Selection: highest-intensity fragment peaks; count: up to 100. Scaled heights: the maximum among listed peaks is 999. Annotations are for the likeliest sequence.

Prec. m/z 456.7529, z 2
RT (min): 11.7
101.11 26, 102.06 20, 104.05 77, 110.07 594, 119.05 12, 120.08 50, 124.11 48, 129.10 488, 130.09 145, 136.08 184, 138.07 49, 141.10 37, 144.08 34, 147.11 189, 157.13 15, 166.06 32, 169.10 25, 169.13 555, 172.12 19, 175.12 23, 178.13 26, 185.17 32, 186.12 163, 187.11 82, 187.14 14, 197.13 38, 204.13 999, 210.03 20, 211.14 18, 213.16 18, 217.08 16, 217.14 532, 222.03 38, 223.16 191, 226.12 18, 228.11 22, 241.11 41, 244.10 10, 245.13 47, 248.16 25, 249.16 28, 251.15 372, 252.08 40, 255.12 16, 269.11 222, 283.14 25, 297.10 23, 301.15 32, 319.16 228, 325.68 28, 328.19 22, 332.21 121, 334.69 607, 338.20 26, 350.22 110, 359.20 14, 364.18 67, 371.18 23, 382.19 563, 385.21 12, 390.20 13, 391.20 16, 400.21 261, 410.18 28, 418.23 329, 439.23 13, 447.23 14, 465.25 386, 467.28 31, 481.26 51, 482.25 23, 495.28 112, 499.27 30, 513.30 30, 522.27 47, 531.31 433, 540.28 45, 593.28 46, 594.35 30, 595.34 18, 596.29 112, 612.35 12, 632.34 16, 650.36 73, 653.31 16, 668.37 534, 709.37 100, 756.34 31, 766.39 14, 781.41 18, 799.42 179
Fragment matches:
101.11 Imm-K
104.05 Imm-M
110.07 Imm-H
129.10 y1-H2O
130.09 y1-NH3
147.11 y1
185.17 internal-LV-CO
186.12 y2-H2O
187.11 y2-NH3
204.13 y2
213.16 internal-LV
217.14 a2
223.16 internal-HL-CO
241.11 internal-MH-CO
245.13 b2
251.15 internal-HL
269.11 internal-MH
301.15 y3-H2O
319.16 y3
325.68 y6-H2O^2
328.19 internal-LVD
334.69 y6^2
350.22 internal-HLV
364.18 b3-H2O
382.19 b3
385.21 internal-LVDG
391.20 y7-H2O^2
400.21 y7^2
418.23 y4
465.25 internal-HLVD
467.28 a4
481.26 internal-MHLV
495.28 b4
513.30 y5-H2O
531.31 y5
650.36 y6-H2O
668.37 y6
709.37 b6
766.39 b7
781.41 y7-H2O
799.42 y7
Interpretation: IMHLVDGK (prob. 99%)
Calculated monoisotopic mass: 911.4899 Da; Bond coverage: 7 of 7; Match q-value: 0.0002; Neutral mass: 911.491 Da

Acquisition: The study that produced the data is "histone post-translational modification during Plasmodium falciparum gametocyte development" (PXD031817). The sample was prepared from Plasmodium falciparum 3D7. Sample conditions: strain: 3D7; material: gametocytes; extract: acid-extracted histones, in-gel digest. Digestion was done with trypsin. The instrument was Q Exactive Plus.